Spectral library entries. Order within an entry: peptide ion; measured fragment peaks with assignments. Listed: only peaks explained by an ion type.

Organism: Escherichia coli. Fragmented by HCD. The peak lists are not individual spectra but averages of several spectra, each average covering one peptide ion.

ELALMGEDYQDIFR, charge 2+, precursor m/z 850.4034
<pre>
102.055=6 "a1"
104.053=8 "imm M"
120.081=25 "imm F"
136.076=13 "imm Y"
175.119=14 "y1"
201.124=6 "int. DI-CO"
215.139=30 "a2"
225.124=7 "b2-H2O"
229.119=5 "int. DI"
243.134=34 "b2"
296.161=20 "b3-H2O"
298.214=4 "int. LAL"
314.171=59 "b3"
322.187=12 "y2"
399.261=8 "a4"
409.245=13 "b4-H2O"
427.256=14 "b4"
435.272=11 "y3"
550.298=8 "y4"
678.356=9 "y5"
841.422=26 "y6"
956.447=22 "y7"
1085.487=12 "y8"
1142.511=100 "y9"
1273.552=60 "y10"
1386.629=14 "y11"
1457.672=9 "y12"
</pre>
ID confidence: 99%

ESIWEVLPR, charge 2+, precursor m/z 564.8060
<pre>
84.046=8 "imm E-H2O"
86.098=100 "imm L/I"
102.056=6 "a1"
159.093=24 "imm W"
175.120=13 "y1"
199.073=10 "b2-H2O"
217.083=8 "b2"
255.147=6 "y2-NH3"
272.174=14 "y2"
312.158=6 "b3-H2O"
385.258=11 "y3"
391.716=6 "y6-NH3++"
484.328=20 "y4"
498.237=5 "b4-H2O"
613.371=29 "y5"
799.451=32 "y6"
</pre>
ID confidence: 99%

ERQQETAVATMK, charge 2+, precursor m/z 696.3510
<pre>
104.053=20 "imm M"
129.102=100 "y1-H2O"
130.086=23 "y1-NH3"
147.113=54 "y1"
260.142=5 "y2-H2O"
269.124=5 "b2-NH3"
278.153=34 "y2"
286.148=5 "b2"
379.202=23 "y3"
413.197=14 "b7-H2O++"
422.201=11 "b7++"
432.227=6 "y4-H2O"
450.238=21 "y4"
462.731=5 "b8-H2O++"
471.735=15 "b8++"
507.252=8 "b9++"
548.772=6 "b10-H2O++"
557.779=6 "b10++"
631.830=16 "y11++"
671.308=7 "b5"
687.349=58 "precursor-H2O++"
772.357=5 "b6"
843.395=28 "b7"
914.467=11 "a8"
942.463=29 "b8"
985.505=9 "a9"
1013.500=30 "b9"
1086.550=6 "a10"
1096.534=13 "b10-H2O"
1114.547=28 "b10"
1217.599=10 "a11"
1245.590=18 "b11"
</pre>
ID confidence: 99%

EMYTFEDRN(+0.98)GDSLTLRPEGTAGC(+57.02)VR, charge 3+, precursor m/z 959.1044
<pre>
233.096=9 "a2"
257.161=3 "y2-NH3"
261.091=10 "b2"
274.187=2 "y2"
424.155=2 "b3"
473.728=5 "y9++"
507.194=4 "b4-H2O"
658.842=3 "y12++"
720.343=18 "y7"
758.899=100 "y14++"
816.425=4 "y15++"
836.416=5 "y16-NH3++"
844.923=90 "y16++"
893.434=12 "y17-H2O++"
902.438=20 "y17++"
916.092=12 "y24+++"
946.441=49 "y9"
953.108=75 "precursor-H2O+++"
965.436=16 "b16++"
971.979=4 "y18-NH3++"
980.495=5 "y18++"
1029.493=6 "y19-NH3++"
1072.439=9 "b8"
1073.457=4 "b8 isotope"
1078.490=9 "b18++"
1085.518=6 "y10-NH3"
1094.018=7 "y20-NH3++"
1167.553=7 "y21-NH3++"
1169.461=3 "b9-H2O"
1187.468=55 "b9"
1218.074=7 "y22-NH3++"
1221.557=4 "b22++"
1301.576=7 "b23++"
1351.111=5 "b24++"
1359.515=46 "b11"
</pre>
ID confidence: 99%

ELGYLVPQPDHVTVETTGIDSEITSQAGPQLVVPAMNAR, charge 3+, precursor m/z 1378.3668
<pre>
101.071=2 "imm Q"
136.076=4 "imm Y"
175.119=4 "y1"
215.139=2 "a2"
243.134=1 "b2"
246.156=3 "y2"
283.140=2 "int. GPQ"
300.155=2 "b3"
339.203=4 "int. PQL"
360.199=5 "y3"
396.224=2 "int. GPQL"
433.244=2 "int. GYLV"
435.223=3 "a4"
447.259=2 "int. LGYL"
463.218=5 "b4"
491.239=3 "y4"
548.308=3 "a5"
576.303=7 "b5"
598.333=2 "y11++"
642.302=3 "y6-NH3"
647.377=4 "a6"
657.361=3 "b6-H2O"
659.329=100 "y6"
675.372=8 "b6"
758.397=36 "y7"
857.466=16 "y8"
970.549=8 "y9"
1098.608=1 "y10"
1195.660=20 "y11"
1252.682=36 "y12"
1323.719=18 "y13"
1348.690=1 "b12"
1451.775=4 "y14"
1538.808=5 "y15"
1548.804=2 "b14"
1639.854=6 "y16"
1677.843=2 "b15"
1729.864=2 "y33++"
1752.941=1 "y17"
</pre>
ID confidence: 99%